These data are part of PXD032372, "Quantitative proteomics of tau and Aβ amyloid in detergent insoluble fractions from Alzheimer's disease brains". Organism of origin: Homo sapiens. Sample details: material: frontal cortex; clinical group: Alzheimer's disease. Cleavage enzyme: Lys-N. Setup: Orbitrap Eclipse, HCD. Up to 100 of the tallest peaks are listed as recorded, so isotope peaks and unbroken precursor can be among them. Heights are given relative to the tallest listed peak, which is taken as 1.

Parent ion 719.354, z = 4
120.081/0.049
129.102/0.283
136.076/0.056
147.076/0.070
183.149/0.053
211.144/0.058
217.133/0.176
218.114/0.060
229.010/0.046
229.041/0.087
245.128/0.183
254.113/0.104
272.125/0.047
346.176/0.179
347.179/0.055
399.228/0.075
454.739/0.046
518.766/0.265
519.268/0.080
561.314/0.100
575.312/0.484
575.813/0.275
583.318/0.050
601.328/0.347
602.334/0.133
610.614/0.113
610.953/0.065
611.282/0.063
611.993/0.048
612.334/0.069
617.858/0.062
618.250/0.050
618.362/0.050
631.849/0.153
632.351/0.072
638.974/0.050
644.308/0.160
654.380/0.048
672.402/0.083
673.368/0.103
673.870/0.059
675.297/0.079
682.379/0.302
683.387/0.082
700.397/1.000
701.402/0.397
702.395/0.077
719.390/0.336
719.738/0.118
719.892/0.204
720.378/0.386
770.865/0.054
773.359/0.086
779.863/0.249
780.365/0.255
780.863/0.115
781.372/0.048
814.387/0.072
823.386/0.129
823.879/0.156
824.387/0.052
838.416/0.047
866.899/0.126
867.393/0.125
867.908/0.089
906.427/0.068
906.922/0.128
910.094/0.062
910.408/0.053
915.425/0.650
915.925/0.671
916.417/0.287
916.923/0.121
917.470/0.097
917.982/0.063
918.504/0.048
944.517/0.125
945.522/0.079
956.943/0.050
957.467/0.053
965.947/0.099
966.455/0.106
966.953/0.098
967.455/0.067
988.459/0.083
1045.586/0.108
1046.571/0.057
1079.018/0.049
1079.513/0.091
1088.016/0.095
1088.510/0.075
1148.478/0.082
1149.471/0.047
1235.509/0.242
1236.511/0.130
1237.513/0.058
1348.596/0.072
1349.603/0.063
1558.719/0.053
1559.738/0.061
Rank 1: KGVSASAVPFTPSSPLLSC(+57.02)SQEGSRHTS
Conf.: almost certain
Alternative assignments: n/a
Modified residues: carbamidomethylation on C19; Formula: C121H196N36O43S; Monoisotopic mass: 2873.3978 Da; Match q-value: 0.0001; Order taken from the database: K1-A7, P15-L16, S20-Q21, G23-S28
Assignments: 644.308: y6, 773.359: y7, 988.459: y9, 1148.478: y10, 1235.509: y11, 618.250: y11 2+, 1348.596: y12, 1558.719: y14, 779.863: y14 2+, 823.386: y15 2+, 866.899: y16 2+, 915.425: y17 2+, 610.614: y17 3+, 965.947: y18 2+, 1088.016: y20 2+, 601.328: b7, 700.397: b8, 399.228: b9 2+, 944.517: b10, 1045.586: b11, 770.865: y14-H2O 2+, 814.387: y15-H2O 2+, 906.427: y17-H2O 2+, 906.922: y17-NH3 2+, 956.943: y18-H2O 2+, 1079.018: y20-H2O 2+, 1079.513: y20-NH3 2+, 583.318: b7-H2O, 682.379: b8-H2O, 672.402: a8, 183.149: int PL-CO, 211.144: int PL, 217.133: int PF-CO, 245.128: int PF, 254.113: int PSS-H2O, 272.125: int PSS, 346.176: int PFT, 120.081: imm(F), 347.179: int PFT iso1, 602.334: b7 iso1, 610.953: y17 3+ iso1, 611.282: y17 3+ iso2, 683.387: b8-H2O iso1, 701.402: b8 iso1, 780.365: y14 2+ iso1, 780.863: y14 2+ iso2, 781.372: y14 2+ iso3, 915.925: y17 2+ iso1, 945.522: b10 iso1, 966.455: y18 2+ iso1, 966.953: y18 2+ iso2, 967.455: y18 2+ iso3, 1088.510: y20 2+ iso1, 1236.511: y11 iso1, 1237.513: y11 iso2, 1349.603: y12 iso1